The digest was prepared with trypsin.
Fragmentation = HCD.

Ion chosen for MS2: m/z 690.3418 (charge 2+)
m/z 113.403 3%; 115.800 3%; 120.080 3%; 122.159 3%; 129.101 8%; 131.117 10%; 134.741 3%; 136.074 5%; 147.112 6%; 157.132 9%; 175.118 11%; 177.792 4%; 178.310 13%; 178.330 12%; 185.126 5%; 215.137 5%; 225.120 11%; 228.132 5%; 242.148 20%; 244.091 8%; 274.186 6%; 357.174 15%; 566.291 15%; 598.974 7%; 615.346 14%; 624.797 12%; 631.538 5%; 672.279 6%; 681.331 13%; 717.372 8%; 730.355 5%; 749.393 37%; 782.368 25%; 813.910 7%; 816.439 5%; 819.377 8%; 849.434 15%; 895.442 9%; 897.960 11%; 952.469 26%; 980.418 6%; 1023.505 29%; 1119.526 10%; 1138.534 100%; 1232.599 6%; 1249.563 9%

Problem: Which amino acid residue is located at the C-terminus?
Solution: Arginine, R.

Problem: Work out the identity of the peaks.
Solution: 175.118 = y1 | 274.186 = y2 | 566.291 = y4 | 782.368 = y6 | 895.442 = y7 | 952.469 = y8 | 1023.505 = y9 | 1138.534 = y10 | 242.148 = b2 | 357.174 = b3 | 1249.563 = y11-NH3 | 624.797 = y11-H2O 2+ | 225.120 = b2-NH3 | 215.137 = int(LT) | 244.091 = int(QD) | 136.074 = imm Y

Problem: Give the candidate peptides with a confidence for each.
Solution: IQDAGLTDYEVR
ID confidence: 99%

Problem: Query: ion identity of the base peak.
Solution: m/z 1138.534 is due to y10, that is, the last 10 residues (DAGLTDYEVR), charge 1+.

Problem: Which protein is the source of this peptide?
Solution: Pre-mRNA-splicing factor ISY1 (Rt10032_c07g3321, A0A511KIN0, Rhodotorula toruloides), residues 63 to 74; the same sequence is also encoded elsewhere (other genes: 1).

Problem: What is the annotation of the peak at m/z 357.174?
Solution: Peak at m/z 357.174, assigned b3: the first 3 residues (IQD), charge 1+.